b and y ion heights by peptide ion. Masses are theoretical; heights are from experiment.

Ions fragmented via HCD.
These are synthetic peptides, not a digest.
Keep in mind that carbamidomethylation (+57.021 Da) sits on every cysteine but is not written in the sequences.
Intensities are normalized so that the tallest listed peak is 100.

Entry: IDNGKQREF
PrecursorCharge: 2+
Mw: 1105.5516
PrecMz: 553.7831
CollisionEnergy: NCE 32
peak_mz: [166.086, 229.118, 343.161, 354.195, 382.706, 406.722, 439.728, 451.230, 471.244, 497.241, 528.278, 579.289, 707.383, 764.405, 878.448, 993.475]
I: [3, 8, 4, 2, 12, 3, 64, 12, 6, 100, 3, 32, 8, 31, 21, 42]
label: ["y1", "b2", "b3", "y5 2+", "y6 2+", "b7 2+", "y7 2+", "y3", "b8 2+", "y8 2+", "b5", "y4", "y5", "y6", "y7", "y8"]

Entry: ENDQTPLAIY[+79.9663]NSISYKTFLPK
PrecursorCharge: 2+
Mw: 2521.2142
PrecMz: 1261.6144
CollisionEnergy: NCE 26
peak_mz: [147.113, 244.166, 357.250, 504.318, 588.226, 605.366, 733.461, 798.363, 862.937, 869.400, 896.524, 968.005, 982.484, 983.556, 1018.529, 1082.558, 1096.640, 1140.072, 1183.672, 1197.093, 1540.745, 1653.829, 1724.866, 1935.003]
I: [3, 41, 16, 7, 22, 9, 12, 9, 5, 13, 8, 100, 14, 21, 21, 8, 4, 18, 5, 4, 19, 13, 11, 6]
label: ["y1", "y2", "y3", "y4", "b5", "y5", "y6", "b7", "y14 2+", "b8", "y7", "y16 2+", "b9", "y8", "y17 2+", "y18 2+", "y9", "y19 2+", "y10", "y20 2+", "y12", "y13", "y14", "y16"]

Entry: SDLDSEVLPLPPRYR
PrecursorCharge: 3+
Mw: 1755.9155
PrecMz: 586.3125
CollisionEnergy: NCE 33
peak_mz: [175.119, 203.066, 316.150, 344.698, 431.177, 449.767, 494.283, 506.309, 555.843, 620.364, 663.880, 688.389, 721.394, 777.936, 835.449, 898.526]
I: [16, 26, 14, 10, 13, 42, 3, 24, 36, 27, 100, 14, 96, 45, 4, 22]
label: ["y1", "b2", "b3", "y5 2+", "b4", "y7 2+", "y3", "y8 2+", "y9 2+", "y10 2+", "y11 2+", "y5", "y12 2+", "y13 2+", "y14 2+", "y7"]

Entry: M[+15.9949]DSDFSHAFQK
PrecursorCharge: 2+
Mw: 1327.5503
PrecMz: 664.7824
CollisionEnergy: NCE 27
peak_mz: [147.113, 263.070, 275.171, 350.102, 422.240, 432.722, 454.166, 465.129, 490.235, 493.277, 527.700, 533.751, 591.265, 612.197, 630.336, 699.229, 717.368, 836.288, 864.436, 907.325, 979.463, 1054.393, 1066.495, 1181.522, 1182.452]
I: [53, 100, 28, 20, 54, 14, 7, 42, 10, 55, 6, 98, 14, 11, 45, 7, 77, 18, 66, 33, 52, 35, 95, 39, 32]
label: ["y1", "b2", "y2", "b3", "y3", "y7 2+", "b8 2+", "b4", "y8 2+", "y4", "b9 2+", "y9 2+", "y10 2+", "b5", "y5", "b6", "y6", "b7", "y7", "b8", "y8", "b9", "y9", "y10", "b10"]

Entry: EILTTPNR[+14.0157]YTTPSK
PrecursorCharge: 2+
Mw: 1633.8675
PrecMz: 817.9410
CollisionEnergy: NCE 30
peak_mz: [147.113, 234.145, 243.134, 331.198, 356.218, 432.245, 539.288, 589.812, 640.336, 696.878, 753.420, 1077.569, 1178.616, 1279.664, 1304.684]
I: [13, 10, 52, 95, 10, 11, 9, 13, 16, 66, 12, 100, 34, 48, 61]
label: ["y1", "y2", "b2", "y3", "b3", "y4", "y9 2+", "y10 2+", "y11 2+", "y12 2+", "y13 2+", "y9", "y10", "y11", "b11"]

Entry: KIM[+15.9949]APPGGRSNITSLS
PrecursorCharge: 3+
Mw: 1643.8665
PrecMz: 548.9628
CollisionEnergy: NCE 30
peak_mz: [106.050, 219.134, 242.186, 306.166, 389.222, 407.214, 460.259, 544.788, 557.312, 563.295, 619.837, 670.361, 713.877, 770.419]
I: [25, 15, 3, 2, 2, 2, 15, 2, 2, 40, 31, 30, 100, 20]
label: ["y1", "y2", "b2", "y3", "b3", "y4", "b4", "y11 2+", "b5", "b11 2+", "b12 2+", "b13 2+", "b14 2+", "b15 2+"]

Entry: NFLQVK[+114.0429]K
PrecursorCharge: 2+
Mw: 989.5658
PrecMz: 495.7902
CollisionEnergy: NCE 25
peak_mz: [147.113, 262.119, 308.692, 365.235, 375.203, 389.251, 438.769, 488.319, 503.261, 602.330, 616.378, 729.462, 844.468, 876.530]
I: [8, 51, 1, 9, 29, 11, 21, 22, 5, 4, 51, 100, 5, 6]
label: ["y1", "b2", "y4 2+", "y5 2+", "b3", "y2", "y6 2+", "y3", "b4", "b5", "y4", "y5", "b6", "y6"]

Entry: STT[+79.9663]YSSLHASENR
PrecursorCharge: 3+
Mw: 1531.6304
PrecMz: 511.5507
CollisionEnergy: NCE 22
peak_mz: [189.087, 289.162, 357.170, 370.101, 413.712, 457.228, 479.189, 500.744, 505.237, 514.708, 576.274, 582.276, 672.783, 713.333, 723.306]
I: [66, 12, 17, 18, 4, 22, 5, 100, 15, 3, 24, 98, 73, 11, 5]
label: ["b2", "y2", "y6 2+", "b3", "y7 2+", "y8 2+", "b8 2+", "y9 2+", "y4", "b9 2+", "y5", "y10 2+", "y11 2+", "y6", "y12 2+"]

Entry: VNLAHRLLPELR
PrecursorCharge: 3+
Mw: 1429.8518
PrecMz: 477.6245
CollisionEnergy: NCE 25
peak_mz: [175.119, 214.119, 257.653, 288.203, 327.203, 346.204, 402.746, 448.787, 459.288, 514.298, 517.317, 552.835, 572.335, 609.378, 627.382, 666.399, 740.466]
I: [3, 29, 9, 16, 7, 4, 12, 5, 22, 37, 27, 66, 6, 100, 2, 96, 3]
label: ["y1", "b2", "y4 2+", "y2", "b3", "b6 2+", "b7 2+", "y7 2+", "b8 2+", "y4", "y8 2+", "y9 2+", "b10 2+", "y10 2+", "y5", "y11 2+", "y6"]

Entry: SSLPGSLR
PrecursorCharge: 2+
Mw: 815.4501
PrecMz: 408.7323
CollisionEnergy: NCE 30
peak_mz: [175.071, 175.119, 265.158, 321.700, 375.235, 432.257, 529.309, 642.393, 729.425]
I: [7, 5, 42, 2, 2, 15, 100, 6, 1]
label: ["b2", "y1", "y5 2+", "y6 2+", "y3", "y4", "y5", "y6", "y7"]

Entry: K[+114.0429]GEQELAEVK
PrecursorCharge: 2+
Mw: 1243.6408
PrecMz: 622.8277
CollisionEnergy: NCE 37
peak_mz: [147.113, 246.181, 300.167, 343.659, 375.224, 400.201, 429.209, 435.719, 446.261, 500.241, 557.268, 559.345, 686.310, 688.388, 799.394, 816.446, 870.432, 945.489, 999.474, 1002.510, 1098.543]
I: [91, 100, 17, 3, 25, 4, 27, 2, 52, 9, 20, 33, 26, 25, 27, 19, 15, 23, 13, 57, 2]
label: ["y1", "y2", "b2", "b5 2+", "y3", "b6 2+", "b3", "b7 2+", "y4", "b8 2+", "b4", "y5", "b5", "y6", "b6", "y7", "b7", "y8", "b8", "y9", "b9"]

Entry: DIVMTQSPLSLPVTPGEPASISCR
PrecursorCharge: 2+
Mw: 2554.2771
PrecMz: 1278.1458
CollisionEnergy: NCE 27
peak_mz: [175.119, 229.118, 328.187, 335.150, 422.182, 459.227, 535.266, 560.275, 622.298, 688.333, 742.382, 775.365, 790.388, 872.418, 890.967, 919.430, 934.483, 976.452, 985.502, 998.512, 1072.534, 1073.504, 1174.552, 1185.618, 1273.620, 1282.671, 1370.673, 1381.740, 1483.757, 1570.789, 1780.926, 1867.958, 1996.017]
I: [2, 3, 11, 1, 9, 5, 2, 6, 4, 5, 2, 24, 25, 1, 6, 1, 2, 2, 6, 1, 6, 51, 24, 10, 1, 1, 100, 1, 11, 7, 16, 6, 1]
label: ["y1", "b2", "b3", "y2", "y3", "b4", "y4", "b5", "y5", "b6", "y14 2+", "b7", "y7", "b8", "y17 2+", "y8", "y18 2+", "y9", "b9", "y19 2+", "b10", "y10", "y11", "b11", "y12", "b12", "y13", "b13", "y14", "y15", "y17", "y18", "y19"]

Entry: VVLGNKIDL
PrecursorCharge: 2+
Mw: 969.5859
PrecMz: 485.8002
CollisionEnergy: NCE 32
peak_mz: [132.102, 199.144, 247.129, 312.228, 386.732, 488.308, 602.351, 611.388, 659.372, 724.472, 772.456, 839.499, 871.525]
I: [13, 95, 10, 4, 5, 14, 9, 5, 52, 5, 100, 6, 10]
label: ["y1", "b2", "y2", "b3", "y7 2+", "y4", "y5", "b6", "y6", "b7", "y7", "b8", "y8"]

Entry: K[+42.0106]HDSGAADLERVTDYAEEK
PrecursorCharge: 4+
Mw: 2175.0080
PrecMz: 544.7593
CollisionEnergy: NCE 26
peak_mz: [147.113, 276.155, 284.130, 308.172, 319.648, 320.153, 355.167, 405.198, 412.680, 423.199, 451.561, 476.235, 489.904, 510.231, 513.583, 555.775, 567.252, 611.794, 620.296, 638.289, 639.298, 661.328, 676.838, 709.326, 734.352, 754.325, 769.366, 769.870, 805.389, 824.353, 850.897, 855.373]
I: [5, 5, 3, 3, 8, 4, 6, 3, 5, 2, 4, 7, 2, 2, 3, 8, 22, 3, 48, 56, 18, 3, 55, 11, 100, 6, 10, 45, 8, 12, 2, 3]
label: ["y1", "y2", "b5 2+", "b2", "b6 2+", "y5 2+", "b7 2+", "y3", "b8 2+", "b3", "y11 3+", "y4", "y12 3+", "b4", "y13 3+", "y9 2+", "b5", "b11 2+", "y10 2+", "b6", "y5", "b12 2+", "y11 2+", "b7", "y12 2+", "y6", "b14 2+", "y13 2+", "y14 2+", "b8", "b15 2+", "y7"]